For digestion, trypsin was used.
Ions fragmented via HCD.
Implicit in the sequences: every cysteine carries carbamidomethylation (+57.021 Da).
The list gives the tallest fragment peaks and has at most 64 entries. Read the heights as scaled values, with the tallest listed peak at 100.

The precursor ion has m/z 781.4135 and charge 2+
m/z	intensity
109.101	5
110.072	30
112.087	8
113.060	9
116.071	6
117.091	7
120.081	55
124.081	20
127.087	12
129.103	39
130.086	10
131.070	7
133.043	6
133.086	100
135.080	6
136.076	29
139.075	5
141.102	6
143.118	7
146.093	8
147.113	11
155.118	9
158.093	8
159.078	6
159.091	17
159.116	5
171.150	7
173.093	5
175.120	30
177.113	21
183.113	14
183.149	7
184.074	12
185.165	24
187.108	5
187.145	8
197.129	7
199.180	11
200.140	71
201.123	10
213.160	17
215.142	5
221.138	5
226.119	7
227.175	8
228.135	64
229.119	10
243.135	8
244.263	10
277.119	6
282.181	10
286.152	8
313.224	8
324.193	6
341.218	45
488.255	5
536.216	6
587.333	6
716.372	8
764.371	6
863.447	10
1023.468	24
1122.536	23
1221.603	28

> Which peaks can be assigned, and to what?
mz,ion
112.087,imm(R-NH3)
120.081,imm(F)
133.043,imm(C(cam))
158.093,y1-NH3
175.120,y1
185.165,internal IV-CO
199.180,internal LI-CO
200.140,a2
201.123,internal EV-CO
213.160,internal IV
227.175,internal LI
228.135,b2
229.119,internal EV
277.119,internal FE
286.152,y2-NH3
313.224,a3
324.193,b3-NH3
341.218,b3
488.255,y4
536.216,internal VCFE
587.333,y5
716.372,y6
863.447,y7
1023.468,y8
1122.536,y9
1221.603,y10

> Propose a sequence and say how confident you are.
NLIVVCFEVNAQR [99%]

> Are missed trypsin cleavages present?
Missed cleavages: none.

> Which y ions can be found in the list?
y1, y4, y5, y6, y7, y8, y9 and y10.